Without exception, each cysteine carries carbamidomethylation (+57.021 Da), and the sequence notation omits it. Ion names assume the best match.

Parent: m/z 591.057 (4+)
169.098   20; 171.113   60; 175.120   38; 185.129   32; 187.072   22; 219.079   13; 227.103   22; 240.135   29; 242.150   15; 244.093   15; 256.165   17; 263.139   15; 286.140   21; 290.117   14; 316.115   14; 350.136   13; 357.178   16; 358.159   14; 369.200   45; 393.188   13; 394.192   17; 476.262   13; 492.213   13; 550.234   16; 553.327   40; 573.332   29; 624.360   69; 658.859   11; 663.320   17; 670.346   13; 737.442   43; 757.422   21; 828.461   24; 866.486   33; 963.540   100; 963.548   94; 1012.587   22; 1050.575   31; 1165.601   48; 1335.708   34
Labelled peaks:
m/z 171.113: b2
m/z 175.120: y1
m/z 185.129: LA internal
m/z 187.072: AD internal
m/z 227.103: PE internal
m/z 242.150: b3
m/z 244.093: ADG internal
m/z 256.165: LAA internal
m/z 286.140: VAD internal
m/z 316.115: ADE internal
m/z 357.178: b4
m/z 358.159: DEL internal
m/z 369.200: y3
m/z 553.327: y5
m/z 624.360: y6
m/z 670.346: b7
m/z 737.442: y7
m/z 866.486: y8
m/z 963.540: y9
m/z 1050.575: y10
m/z 1165.601: y11
m/z 1335.708: y13
Likeliest peptide: AVADELAADGLGLDSPELAAIGHR
Assignment confidence: almost certain, 99%
Competing matches: none
Source protein: Acetate kinase (ackA, A0ABY3Z043); Protein positions: 73-96

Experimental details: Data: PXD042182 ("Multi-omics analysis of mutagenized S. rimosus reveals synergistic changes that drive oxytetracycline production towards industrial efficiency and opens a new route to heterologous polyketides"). The sample material stems from Streptomyces rimosus subsp. rimosus. Conditions of this sample: material: cells. Proteins were subjected to digestion with trypsin. Analysis was carried out on Q Exactive HF. Where isotope peaks gave a fragment's charge, it was converted to its singly charged m/z.